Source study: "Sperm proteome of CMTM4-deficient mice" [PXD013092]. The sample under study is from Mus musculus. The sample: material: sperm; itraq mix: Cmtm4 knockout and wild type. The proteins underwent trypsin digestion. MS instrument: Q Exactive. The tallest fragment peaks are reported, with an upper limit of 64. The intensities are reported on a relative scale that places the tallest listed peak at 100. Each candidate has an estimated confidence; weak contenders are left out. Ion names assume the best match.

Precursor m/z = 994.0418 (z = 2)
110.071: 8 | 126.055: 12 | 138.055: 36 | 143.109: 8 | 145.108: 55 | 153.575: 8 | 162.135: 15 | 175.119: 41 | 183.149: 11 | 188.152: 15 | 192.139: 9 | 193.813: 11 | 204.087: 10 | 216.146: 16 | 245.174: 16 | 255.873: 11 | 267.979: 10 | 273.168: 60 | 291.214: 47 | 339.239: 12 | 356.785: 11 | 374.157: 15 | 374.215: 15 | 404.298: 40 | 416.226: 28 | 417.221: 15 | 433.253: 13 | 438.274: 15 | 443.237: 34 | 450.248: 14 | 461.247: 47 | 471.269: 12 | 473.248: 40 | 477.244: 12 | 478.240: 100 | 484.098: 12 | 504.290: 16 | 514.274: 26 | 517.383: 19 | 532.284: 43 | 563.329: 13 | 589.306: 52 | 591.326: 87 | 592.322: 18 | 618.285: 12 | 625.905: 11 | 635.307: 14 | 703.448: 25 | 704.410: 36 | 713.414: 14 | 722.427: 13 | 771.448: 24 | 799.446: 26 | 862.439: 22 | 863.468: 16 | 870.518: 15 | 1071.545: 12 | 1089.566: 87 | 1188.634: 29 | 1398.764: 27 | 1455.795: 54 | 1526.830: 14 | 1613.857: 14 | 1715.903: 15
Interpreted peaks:
175.119 y1
477.244 y4
635.307 y6
862.439 y8
1089.566 y11
1188.634 y12
1398.764 y14
1455.795 y15
1526.830 y16
1613.857 y17
273.168 b1
374.215 b2
461.247 b3
532.284 b4
589.306 b5
799.446 b7
618.285 y6-NH3
1071.545 y11-H2O
443.237 b3-H2O
514.274 b4-H2O
245.174 a1
433.253 a3
504.290 a4
771.448 a7
438.274 internal PLVGA
145.108 tag ion
Peptide: (+144.10)-QTSAGPLVGAVVQGTNSTR - 99%
Monoisotopic mass: 1986.0616 Da; Precursor mass error: +3.7 ppm; Intensity explained: 49%; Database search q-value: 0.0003; Measured neutral mass: 1986.069 Da; Residues whose order the peaks leave open: P6-L7, G9-V11, V12-Q13, G14-T15, N16-T18